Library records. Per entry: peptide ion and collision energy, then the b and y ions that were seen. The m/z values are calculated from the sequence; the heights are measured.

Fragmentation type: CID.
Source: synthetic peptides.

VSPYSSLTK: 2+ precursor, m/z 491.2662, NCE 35
147.113 2 y1
187.108 62 b2
224.642 1 y4 2+
248.160 2 y2
284.160 1 b3
361.245 2 y3
398.216 999 y7 2+
441.732 25 y8 2+
447.224 7 b4
448.277 6 y4
534.256 2 b5
535.309 9 y5
621.288 2 b6
698.372 4 y6
734.372 2 b7
795.425 245 y7
835.420 4 b8
882.457 7 y8

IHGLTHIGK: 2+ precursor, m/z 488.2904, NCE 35
147.113 11 y1
204.134 55 y2
211.132 2 b4 2+
251.150 455 b2
278.166 3 y5 2+
308.172 44 b3
317.218 58 y3
330.185 11 b6 2+
363.219 1 y7 2+
386.727 33 b7 2+
415.238 36 b8 2+
421.256 40 b4
431.748 715 y8 2+
454.277 28 y4
522.303 41 b5
555.325 60 y5
659.362 78 b6
668.409 47 y6
725.430 999 y7
772.446 105 b7
829.468 36 b8
862.489 15 y8

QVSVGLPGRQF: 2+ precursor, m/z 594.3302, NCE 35
228.134 45 b2
294.145 17 y2
302.664 7 y5 2+
315.166 24 b3
359.206 2 y6 2+
387.716 4 y7 2+
414.235 23 b4
437.251 17 y8 2+
447.761 3 b9 2+
450.246 34 y3
471.256 18 b5
480.767 19 y9 2+
507.267 22 y4
511.791 179 b10 2+
530.301 4 y10 2+
584.340 139 b6
604.320 999 y5
681.393 4 b7
717.404 47 y6
738.414 2 b8
774.426 250 y7
873.494 40 y8
894.516 20 b9
960.526 170 y9
1022.574 11 b10
1059.595 2 y10

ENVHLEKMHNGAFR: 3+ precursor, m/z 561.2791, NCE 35
175.119 44 y1
197.116 5 y3 2+
244.093 94 b2
282.648 6 y5 2+
297.156 58 b5 2+
322.187 24 y2
343.161 69 b3
351.178 313 y6 2+
393.224 36 y3
416.698 152 y7 2+
450.246 283 y4
480.220 670 b4
480.745 670 y8 2+
491.245 61 b8 2+
545.267 556 y9 2+
564.289 133 y5
593.304 114 b5
601.809 802 y10 2+
616.796 63 b10 2+
645.306 18 b11 2+
670.338 999 y11 2+
701.348 186 y6
719.872 262 y12 2+
722.347 202 b6
754.359 40 b13 2+
776.894 38 y13 2+
832.388 151 y7
850.442 38 b7
960.483 13 y8
981.482 17 b8
1089.526 18 y9
1118.541 4 b9
1202.610 3 y10